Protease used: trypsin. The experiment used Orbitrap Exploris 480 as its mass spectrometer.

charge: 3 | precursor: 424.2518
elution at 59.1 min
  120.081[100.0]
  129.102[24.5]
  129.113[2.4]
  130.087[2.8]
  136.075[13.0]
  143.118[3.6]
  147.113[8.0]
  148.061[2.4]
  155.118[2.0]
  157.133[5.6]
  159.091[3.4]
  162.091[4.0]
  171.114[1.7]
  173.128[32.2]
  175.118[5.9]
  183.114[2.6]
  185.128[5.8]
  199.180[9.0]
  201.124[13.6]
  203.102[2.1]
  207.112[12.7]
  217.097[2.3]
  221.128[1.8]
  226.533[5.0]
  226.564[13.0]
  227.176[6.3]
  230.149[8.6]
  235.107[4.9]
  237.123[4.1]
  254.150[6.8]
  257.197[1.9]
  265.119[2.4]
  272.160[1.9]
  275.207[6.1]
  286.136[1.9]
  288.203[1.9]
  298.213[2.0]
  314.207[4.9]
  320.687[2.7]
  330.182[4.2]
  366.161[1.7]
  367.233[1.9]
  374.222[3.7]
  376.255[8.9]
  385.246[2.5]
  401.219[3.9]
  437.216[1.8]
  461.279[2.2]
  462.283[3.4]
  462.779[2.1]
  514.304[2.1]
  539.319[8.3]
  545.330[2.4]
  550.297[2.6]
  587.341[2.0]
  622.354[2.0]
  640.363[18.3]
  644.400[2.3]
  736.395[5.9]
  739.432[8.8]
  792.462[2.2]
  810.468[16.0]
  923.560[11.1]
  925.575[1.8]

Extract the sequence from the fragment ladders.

The neutral mass of the precursor (m/z 424.2518, 3+) is 1269.734 Da.

We read the y series from the C-terminus, starting from water plus a proton (19.018):
y1 147.113: +128.095 = K
y2 275.207: +128.094 = K
y3 376.255: +101.048 = T
y4 539.319: +163.064 = Y
y5 640.363: +101.044 = T
y6 739.432: +99.069 = V
y7 810.468: +71.036 = A
y8 923.560: +113.092 = L/I
From the last y ion up to MH+: 347.18 = an unresolved gap

b series | from N-terminus | start H+ (1.007):
b2 235.107: +234.100 = tentatively A + Y, or F + S, or H + P, order unknown
b4 461.279: +226.172 = a gap consistent with L/I + L/I

Across the two ladders, b 235.107 to the complement of y 923.560: 113.08 = L/I

Together the steps give (234.100 Da)LLAVTYTKK, with each open stretch written as its mass. Leu and Ile weigh the same, so both are written L.

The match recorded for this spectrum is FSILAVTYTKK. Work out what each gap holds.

234.100 = FS (calculated 234.100)
Its calculated mass is 1269.733 Da, and the precursor gives 1269.734.

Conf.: 99%
Interpreted peaks: 120.081 [immonium F], 173.128 [int(SI-CO)], 129.102 [y1-H2O], 640.363 [y5], 810.468 [y7], 201.124 [int(SI)], 136.075 [immonium Y], 207.112 [a2], 923.560 [y8], 199.180 [int(IL-CO)], 376.255 [y3], 739.432 [y6], 230.149 [int(TK)], 539.319 [y4], 147.113 [y1], 254.150 [int(AVT-H2O)], 227.176 [int(IL)], 275.207 [y2], 185.128 [int(LA)], 157.133 [int(LA-CO)], 314.207 [int(SIL)], 235.107 [b2], 330.182 [b3-H2O], 237.123 [int(TY-CO)], 143.118 [int(AV-CO)], 462.283 [y8++], 130.087 [y1-NH3], 320.687 [y5++], 183.114 [int(SI-H2O)], 385.246 [int(SILA)], 265.119 [int(TY)], 217.097 [b2-H2O], 461.279 [b4], 792.462 [y7-H2O], 514.304 [b5-H2O], 622.354 [y5-H2O], 298.213 [int(ILA)], 272.160 [int(AVT)], 257.197 [y2-H2O], 171.114 [int(AV)]